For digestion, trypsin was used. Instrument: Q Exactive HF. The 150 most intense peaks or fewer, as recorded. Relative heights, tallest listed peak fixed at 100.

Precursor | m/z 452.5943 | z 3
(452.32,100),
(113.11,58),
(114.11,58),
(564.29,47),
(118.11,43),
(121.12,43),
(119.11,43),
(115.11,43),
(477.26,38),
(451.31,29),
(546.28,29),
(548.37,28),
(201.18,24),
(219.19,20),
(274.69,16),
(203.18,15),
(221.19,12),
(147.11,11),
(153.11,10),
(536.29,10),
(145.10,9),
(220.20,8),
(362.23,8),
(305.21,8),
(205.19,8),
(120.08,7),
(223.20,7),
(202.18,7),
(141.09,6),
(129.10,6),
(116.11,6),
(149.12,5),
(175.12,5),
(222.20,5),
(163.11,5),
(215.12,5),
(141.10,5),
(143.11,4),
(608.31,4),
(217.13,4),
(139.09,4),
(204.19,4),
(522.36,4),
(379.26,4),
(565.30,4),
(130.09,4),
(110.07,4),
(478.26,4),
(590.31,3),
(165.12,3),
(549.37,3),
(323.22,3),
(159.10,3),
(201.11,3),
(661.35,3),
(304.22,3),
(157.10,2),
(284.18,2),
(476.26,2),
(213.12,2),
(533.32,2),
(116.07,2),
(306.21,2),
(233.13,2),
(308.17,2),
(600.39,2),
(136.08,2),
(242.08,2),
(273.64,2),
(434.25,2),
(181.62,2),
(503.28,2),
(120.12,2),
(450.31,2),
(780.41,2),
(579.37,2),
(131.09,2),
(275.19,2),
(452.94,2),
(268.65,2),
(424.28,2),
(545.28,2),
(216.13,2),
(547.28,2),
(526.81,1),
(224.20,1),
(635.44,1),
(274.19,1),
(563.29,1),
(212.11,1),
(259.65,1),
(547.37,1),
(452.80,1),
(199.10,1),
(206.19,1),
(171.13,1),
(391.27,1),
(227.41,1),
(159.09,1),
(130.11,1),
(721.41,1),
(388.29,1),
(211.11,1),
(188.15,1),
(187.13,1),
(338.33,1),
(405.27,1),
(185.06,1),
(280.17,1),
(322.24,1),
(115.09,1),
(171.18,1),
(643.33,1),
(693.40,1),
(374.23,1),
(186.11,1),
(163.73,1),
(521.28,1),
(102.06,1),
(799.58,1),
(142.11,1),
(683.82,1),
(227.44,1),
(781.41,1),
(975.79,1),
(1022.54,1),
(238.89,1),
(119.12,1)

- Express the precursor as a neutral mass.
  A neutral mass of 1354.761 Da follows from (m/z − 1.00728) × 3.

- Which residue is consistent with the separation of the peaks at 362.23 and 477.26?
  The spacing comes out at 115.03. That corresponds to aspartate (D), residue mass 115.03.

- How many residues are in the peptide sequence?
  7 residues in total.

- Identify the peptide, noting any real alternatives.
  (itraq8)-GDSPFPK(itraq8) - 85%

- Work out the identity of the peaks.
  y2 548.37, y2²⁺ 274.69, b1 362.23, b2 477.26, b3 564.29, b3-H2O 546.28, b4-H2O 643.33, a3 536.29, tag ion 305.21, reporter ion 113.11, reporter ion 114.11, reporter ion 115.11, reporter ion 116.11, reporter ion 118.11, reporter ion 119.11, reporter ion 120.12, reporter ion 121.12, y2²⁺ isotope 275.19, tag ion isotope 306.21, b2 isotope 478.26, y2 isotope 549.37, b3 isotope 565.30

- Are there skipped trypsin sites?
  Missed cleavages: none.

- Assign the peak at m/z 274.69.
  That's y2²⁺ at m/z 274.69, in other words the last 2 residues (PK), charge 2+.

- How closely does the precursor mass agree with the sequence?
  Error -7.0 ppm vs. calculated m/z 452.5975.

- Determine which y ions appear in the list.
  y2.